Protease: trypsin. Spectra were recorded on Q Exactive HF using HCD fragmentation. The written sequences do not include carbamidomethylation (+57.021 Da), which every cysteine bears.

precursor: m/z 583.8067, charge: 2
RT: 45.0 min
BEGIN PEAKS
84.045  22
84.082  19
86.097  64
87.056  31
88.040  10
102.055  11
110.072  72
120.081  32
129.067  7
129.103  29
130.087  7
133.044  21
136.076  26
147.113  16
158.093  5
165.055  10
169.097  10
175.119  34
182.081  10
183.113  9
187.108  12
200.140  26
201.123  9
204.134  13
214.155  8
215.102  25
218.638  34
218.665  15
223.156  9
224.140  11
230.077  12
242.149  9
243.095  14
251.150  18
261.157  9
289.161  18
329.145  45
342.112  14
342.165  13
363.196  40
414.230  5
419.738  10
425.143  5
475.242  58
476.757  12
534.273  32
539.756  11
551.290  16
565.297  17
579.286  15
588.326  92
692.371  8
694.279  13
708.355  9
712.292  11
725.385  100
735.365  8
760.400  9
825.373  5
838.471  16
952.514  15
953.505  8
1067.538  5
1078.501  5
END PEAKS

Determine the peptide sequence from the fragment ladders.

Precursor record: m/z 583.8067 | charge 2+ | neutral mass 1165.599 Da.

y series read C-terminus first; origin at water plus a proton (19.018):
y1 175.119: +156.101 = R
y2 289.161: +114.042 = N
y3 475.242: +186.081 = W
y4 588.326: +113.084 = L/I
y5 725.385: +137.059 = H
y6 838.471: +113.086 = L/I
y7 952.514: +114.043 = N
y8 1067.538: +115.024 = D
From the last y ion up to MH+: 99.07 = V

b ladder, starting at 1.007 for a proton, read from the N-terminus:
b2 215.102: +214.095 = a gap that may be D + V (this step gives no order)
b3 329.145: +114.043 = N
b5 579.286: +250.141 = a gap that may be H + L/I (this step gives no order)
b6 692.371: +113.085 = L/I
Whole peptide (MH+, less water) minus the last b ion: 456.22 = an unassigned stretch

We match the spectrum to VDNLHLWNR, calculated mass 1165.599 Da. The ladders do not distinguish L from I.

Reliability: 0.99
Peaks accounted for: 86.10: immonium L/I; 87.06: immonium N; 88.04: immonium D; 110.07: immonium H; 158.09: y1-NH3; 175.12: y1; 187.11: a2; 215.10: b2; 223.16: internal LH-CO; 230.08: internal DN; 251.15: internal LH; 289.16: y2; 329.15: b3; 363.20: y5(2+); 419.74: y6(2+); 475.24: y3; 476.76: y7(2+); 534.27: y8(2+); 551.29: a5; 579.29: b5; 588.33: y4; 692.37: b6; 708.36: y5-NH3; 725.39: y5; 838.47: y6; 952.51: y7; 1067.54: y8